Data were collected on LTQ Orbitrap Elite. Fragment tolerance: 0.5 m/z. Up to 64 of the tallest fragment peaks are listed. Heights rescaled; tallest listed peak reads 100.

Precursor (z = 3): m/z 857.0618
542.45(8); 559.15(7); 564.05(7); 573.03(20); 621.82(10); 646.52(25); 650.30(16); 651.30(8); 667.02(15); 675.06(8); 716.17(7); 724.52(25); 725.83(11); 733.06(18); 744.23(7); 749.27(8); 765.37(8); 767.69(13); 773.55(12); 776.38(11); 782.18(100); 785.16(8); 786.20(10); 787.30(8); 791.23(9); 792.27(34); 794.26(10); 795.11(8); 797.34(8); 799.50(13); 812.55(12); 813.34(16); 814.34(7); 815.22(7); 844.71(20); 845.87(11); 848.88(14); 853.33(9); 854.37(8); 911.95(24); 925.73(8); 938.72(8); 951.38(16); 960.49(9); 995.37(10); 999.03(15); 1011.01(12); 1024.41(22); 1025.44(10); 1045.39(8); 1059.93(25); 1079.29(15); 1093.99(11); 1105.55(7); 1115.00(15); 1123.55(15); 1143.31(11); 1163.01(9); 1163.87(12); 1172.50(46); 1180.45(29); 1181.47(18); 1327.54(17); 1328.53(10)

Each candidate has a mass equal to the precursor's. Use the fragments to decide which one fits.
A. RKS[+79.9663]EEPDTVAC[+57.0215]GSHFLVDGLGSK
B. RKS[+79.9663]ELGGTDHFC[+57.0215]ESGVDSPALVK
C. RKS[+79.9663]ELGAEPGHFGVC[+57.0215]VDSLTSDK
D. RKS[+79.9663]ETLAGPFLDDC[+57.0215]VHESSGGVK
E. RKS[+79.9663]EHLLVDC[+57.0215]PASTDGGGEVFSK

Option C: RKS[+79.9663]ELGAEPGHFGVC[+57.0215]VDSLTSDK.

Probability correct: 99%
What each peak is: y6 at 650.30, y7 at 765.37, y9 at 1024.41, y10 at 1123.55, y11 at 1180.45, y12 at 1327.54, y13 2+ at 733.06, y18 2+ at 938.72, b8 at 951.38, b11 2+ at 621.82, b14 2+ at 773.55, b17 2+ at 960.49, y21-H3PO4 2+ at 1093.99, b11-H3PO4 2+ at 573.03, b12-H3PO4 2+ at 646.52, b13-H3PO4 2+ at 675.06, b22-H3PO4 2+ at 1163.01, b15 2+ or b8-H3PO4 at 853.33, y6 isotope at 651.30, y9 isotope at 1025.44, y11 isotope at 1181.47, y12 isotope at 1328.53